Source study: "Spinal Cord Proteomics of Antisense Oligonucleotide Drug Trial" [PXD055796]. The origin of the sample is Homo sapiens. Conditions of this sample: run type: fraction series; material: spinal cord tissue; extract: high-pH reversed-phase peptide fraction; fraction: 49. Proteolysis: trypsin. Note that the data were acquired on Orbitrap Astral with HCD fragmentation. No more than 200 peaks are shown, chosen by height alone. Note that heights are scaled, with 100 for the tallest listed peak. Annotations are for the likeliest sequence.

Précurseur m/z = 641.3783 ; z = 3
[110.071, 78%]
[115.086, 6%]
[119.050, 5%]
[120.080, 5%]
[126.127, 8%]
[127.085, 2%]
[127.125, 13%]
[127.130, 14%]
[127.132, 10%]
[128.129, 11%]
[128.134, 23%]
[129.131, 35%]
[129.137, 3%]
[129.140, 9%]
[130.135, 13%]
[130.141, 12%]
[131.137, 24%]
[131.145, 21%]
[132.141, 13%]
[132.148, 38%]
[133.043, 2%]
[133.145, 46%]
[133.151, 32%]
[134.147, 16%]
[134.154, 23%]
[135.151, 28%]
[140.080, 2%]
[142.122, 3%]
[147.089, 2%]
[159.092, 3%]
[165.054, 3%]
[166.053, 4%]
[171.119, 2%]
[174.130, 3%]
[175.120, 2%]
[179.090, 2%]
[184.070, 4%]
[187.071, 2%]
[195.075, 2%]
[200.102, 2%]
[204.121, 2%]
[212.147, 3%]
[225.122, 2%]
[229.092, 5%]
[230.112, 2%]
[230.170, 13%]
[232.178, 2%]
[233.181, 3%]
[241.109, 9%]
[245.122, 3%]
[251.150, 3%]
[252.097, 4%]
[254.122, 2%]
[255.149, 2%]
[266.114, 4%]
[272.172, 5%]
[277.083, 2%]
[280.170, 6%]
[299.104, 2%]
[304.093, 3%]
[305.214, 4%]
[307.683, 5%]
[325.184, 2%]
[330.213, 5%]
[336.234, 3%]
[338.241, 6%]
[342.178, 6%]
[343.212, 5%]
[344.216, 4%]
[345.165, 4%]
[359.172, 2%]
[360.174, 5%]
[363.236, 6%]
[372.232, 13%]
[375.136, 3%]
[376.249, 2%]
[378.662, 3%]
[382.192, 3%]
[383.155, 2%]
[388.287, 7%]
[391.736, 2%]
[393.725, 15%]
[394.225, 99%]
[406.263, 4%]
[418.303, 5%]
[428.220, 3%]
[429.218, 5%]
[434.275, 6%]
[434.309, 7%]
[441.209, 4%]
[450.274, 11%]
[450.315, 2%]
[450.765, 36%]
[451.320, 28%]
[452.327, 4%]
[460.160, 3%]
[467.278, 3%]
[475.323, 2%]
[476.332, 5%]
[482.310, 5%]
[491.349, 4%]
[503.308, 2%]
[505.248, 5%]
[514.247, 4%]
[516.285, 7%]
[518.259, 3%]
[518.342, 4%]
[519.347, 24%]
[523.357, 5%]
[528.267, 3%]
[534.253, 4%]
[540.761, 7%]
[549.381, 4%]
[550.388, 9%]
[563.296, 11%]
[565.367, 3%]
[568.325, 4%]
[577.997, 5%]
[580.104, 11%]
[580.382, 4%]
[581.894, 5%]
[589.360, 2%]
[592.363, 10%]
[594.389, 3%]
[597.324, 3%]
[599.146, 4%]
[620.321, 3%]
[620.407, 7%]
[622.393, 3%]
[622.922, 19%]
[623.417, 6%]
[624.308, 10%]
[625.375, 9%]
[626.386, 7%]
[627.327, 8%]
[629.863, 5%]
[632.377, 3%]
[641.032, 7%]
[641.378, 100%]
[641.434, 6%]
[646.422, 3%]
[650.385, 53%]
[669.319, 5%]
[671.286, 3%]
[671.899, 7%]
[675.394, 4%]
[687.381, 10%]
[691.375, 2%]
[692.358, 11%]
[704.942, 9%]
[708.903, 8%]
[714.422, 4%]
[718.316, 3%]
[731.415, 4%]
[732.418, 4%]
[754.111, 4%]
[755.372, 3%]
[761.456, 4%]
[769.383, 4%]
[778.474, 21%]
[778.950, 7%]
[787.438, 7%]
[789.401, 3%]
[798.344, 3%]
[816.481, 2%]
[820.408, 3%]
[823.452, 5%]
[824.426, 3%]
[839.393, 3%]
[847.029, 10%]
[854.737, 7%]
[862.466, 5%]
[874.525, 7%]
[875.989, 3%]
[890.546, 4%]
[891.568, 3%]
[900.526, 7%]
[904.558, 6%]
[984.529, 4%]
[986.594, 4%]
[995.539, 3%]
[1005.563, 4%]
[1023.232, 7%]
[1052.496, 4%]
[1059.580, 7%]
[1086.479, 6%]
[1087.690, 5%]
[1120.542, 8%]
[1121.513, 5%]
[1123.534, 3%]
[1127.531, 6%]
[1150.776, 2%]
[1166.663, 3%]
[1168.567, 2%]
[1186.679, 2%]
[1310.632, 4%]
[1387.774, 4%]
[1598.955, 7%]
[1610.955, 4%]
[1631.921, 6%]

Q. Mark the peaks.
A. 451.320 (y1 +K[TMTpro]), 550.388 (y2 +V), 778.474 (y4 +NN), 891.568 (y5 +I), 406.263 (b1 +[TMTpro]-T), 519.347 (b2 +I), 650.385 (b3 +M), 787.438 (b4 +H), 394.225 (b4²⁺), 900.526 (b5 +L), 450.765 (b5²⁺), 516.285 (b6²⁺ +M), 646.422 (y3-H2O), 761.456 (y4-NH3), 874.525 (y5-NH3), 1005.563 (y6-NH3), 632.377 (b3-H2O), 491.349 (a2), 622.393 (a3), 641.378 (parent³⁺), 229.092 (int. NN), 251.150 (int. HL), 342.178 (int. INN), 359.172 (int. MIN), 382.192 (int. IMH), 110.071 (immonium H), 305.214 (tag ion), 126.127 (reporter), 127.125 (reporter), 127.130 (reporter), 127.132 (reporter), 128.129 (reporter), 128.134 (reporter), 129.131 (reporter), 129.137 (reporter), 129.140 (reporter), 130.135 (reporter), 130.141 (reporter), 131.137 (reporter), 131.145 (reporter), 132.141 (reporter), 132.148 (reporter), 133.145 (reporter), 133.151 (reporter), 134.147 (reporter), 134.154 (reporter), 135.151 (reporter), 452.327 (y1 13C)

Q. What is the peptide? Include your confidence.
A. [TMTpro]-TIMHLMINNVK[TMTpro]
Match probability: 99%
Alternatives: -

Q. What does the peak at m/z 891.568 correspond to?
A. m/z 891.568 is assigned as y5, that is, the last 5 residues (INNVK), charge 1+.

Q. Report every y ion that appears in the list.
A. y1, y2, y4 and y5.